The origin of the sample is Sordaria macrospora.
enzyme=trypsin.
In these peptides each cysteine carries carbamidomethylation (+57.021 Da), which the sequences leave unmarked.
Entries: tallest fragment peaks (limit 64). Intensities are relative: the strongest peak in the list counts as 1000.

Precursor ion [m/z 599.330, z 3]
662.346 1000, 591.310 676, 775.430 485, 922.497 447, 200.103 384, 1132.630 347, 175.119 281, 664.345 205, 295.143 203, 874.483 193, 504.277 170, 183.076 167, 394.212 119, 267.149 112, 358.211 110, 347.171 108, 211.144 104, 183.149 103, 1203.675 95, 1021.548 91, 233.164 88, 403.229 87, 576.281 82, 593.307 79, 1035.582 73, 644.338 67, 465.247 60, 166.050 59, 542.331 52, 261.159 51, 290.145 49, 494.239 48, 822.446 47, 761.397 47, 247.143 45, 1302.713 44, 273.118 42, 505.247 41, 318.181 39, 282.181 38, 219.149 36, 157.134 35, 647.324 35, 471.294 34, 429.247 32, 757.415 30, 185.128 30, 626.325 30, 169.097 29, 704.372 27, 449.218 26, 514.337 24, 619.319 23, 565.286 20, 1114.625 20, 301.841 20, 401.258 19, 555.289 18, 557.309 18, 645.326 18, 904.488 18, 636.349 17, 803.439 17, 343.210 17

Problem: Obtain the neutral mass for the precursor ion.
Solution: 1794.968 Da, obtained as 3 × (m/z − 1.00728).

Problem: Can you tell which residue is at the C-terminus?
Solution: Arginine (R)

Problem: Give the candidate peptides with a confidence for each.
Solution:
  AQFFVAPLFLASTLDR - confident

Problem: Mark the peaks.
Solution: y6 (662.346), y5 (591.310), y7 (775.430), y8 (922.497), b2 (200.103), y10 (1132.630), y1 (175.119), b6 (664.345), FF internal (295.143), b8 (874.483), y4 (504.277), b2-NH3 (183.076), FFV internal (394.212), FF-CO internal (267.149), PLF internal (358.211), b3 (347.171), PL internal (211.144), PL-CO internal (183.149), y11 (1203.675), b9 (1021.548), LF-CO internal (233.164), y3 (403.229), b5-NH3 (576.281), b5 (593.307), y9 (1035.582), y6-H2O (644.338), FFVA internal (465.247), PLFLA internal (542.331), LF internal (261.159), y2 (290.145), b4 (494.239), b7 (761.397), FV internal (247.143), y2-NH3 (273.118), FVA internal (318.181), APL internal (282.181), FV-CO internal (219.149), LA-CO internal (157.134), b6-NH3 (647.324), PLFL internal (471.294), APLF internal (429.247), y7-H2O (757.415), LA internal (185.128), AP internal (169.097), y10-H2O (1114.625), y6-NH3 (645.326), y8-H2O (904.488), a6 (636.349)

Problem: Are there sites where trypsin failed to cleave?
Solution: Zero missed sites.

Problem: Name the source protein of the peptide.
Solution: Uncharacterized protein (SMACR_12071, A0A8S8ZY69), residues 344 to 359.